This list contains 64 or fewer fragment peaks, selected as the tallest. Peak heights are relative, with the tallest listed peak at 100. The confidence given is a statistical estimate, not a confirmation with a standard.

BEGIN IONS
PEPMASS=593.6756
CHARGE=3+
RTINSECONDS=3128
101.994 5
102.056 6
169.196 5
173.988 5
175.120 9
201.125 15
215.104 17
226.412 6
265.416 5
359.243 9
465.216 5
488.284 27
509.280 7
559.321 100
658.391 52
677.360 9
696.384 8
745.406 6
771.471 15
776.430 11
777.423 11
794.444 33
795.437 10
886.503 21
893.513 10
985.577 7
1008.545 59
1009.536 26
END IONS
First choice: VPTPNVSVVDLVAELAR
Assignment confidence: 0.98
Modifications: none
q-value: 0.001
Measured neutral mass: 1778.005 Da
Order not fixed by the main ion series: V1-N5, V6-V8, L15-A16
Peak annotations: 559.321 [y5+]; 1008.545 [b10+]; 658.391 [y6+]; 794.444 [b8+]; 488.284 [y4+]; 886.503 [y8+]; 215.104 [internal VD]; 771.471 [y7+]; 777.423 [b8-NH3+]; 776.430 [b8-H2O+]; 893.513 [b9+]; 359.243 [y3+]; 175.120 [y1+]; 677.360 [b7-H2O+]; 509.280 [b5+]; 985.577 [y9+]; 102.056 [immonium E]

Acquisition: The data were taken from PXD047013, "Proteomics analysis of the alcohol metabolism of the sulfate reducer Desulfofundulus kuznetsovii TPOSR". The sample analysed here came from Desulfofundulus sp. TPOSR. Sample conditions: strain: TPOSR (DSM 110707); genome: GCF_011393055.1; material: cells; treatment: lactate (20 mM) as electron donor; time: mid-exponential phase. For digestion, trypsin was used. Fragmentation: HCD; instrument: Orbitrap Exploris 480.